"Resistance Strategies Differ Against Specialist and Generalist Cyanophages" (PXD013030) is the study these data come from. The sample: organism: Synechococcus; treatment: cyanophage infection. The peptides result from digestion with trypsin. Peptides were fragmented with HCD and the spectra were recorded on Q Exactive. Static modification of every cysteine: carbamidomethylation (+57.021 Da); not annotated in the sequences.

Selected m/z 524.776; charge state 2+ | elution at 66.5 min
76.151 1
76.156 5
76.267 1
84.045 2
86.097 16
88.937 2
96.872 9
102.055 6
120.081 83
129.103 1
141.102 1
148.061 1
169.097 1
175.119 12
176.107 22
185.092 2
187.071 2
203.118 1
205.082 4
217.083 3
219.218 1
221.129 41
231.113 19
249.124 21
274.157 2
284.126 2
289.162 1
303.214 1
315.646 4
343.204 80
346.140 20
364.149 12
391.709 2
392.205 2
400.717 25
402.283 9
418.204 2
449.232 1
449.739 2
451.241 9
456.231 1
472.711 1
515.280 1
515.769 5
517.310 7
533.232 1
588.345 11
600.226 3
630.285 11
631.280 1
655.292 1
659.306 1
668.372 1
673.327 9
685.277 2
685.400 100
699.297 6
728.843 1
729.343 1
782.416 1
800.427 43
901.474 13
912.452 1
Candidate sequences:
* FTDPADVKR, probability 0.99
Mods: none
Chemical formula: C46H73N13O15
Matched intensity: 80%
Precursor neutral mass: 1047.537 Da
Fragment annotation: y1+ (175.12) | y2+ (303.21) | y3+ (402.28) | y4+ (517.31) | y5+ (588.35) | y6+ (685.40) | y6++ (343.20) | y7+ (800.43) | y7++ (400.72) | y8+ (901.47) | y8++ (451.24) | b2+ (249.12) | b3+ (364.15) | y6-NH3+ (668.37) | y7-H2O+ (782.42) | y7-H2O++ (391.71) | y7-NH3++ (392.21) | b2-H2O+ (231.11) | b3-H2O+ (346.14) | a2+ (221.13) | precursor-H2O++ (515.77) | PA-CO internal (141.10) | PA internal (169.10) | AD internal (187.07) | TD internal (217.08) | DPA internal (284.13) | imm F (120.08)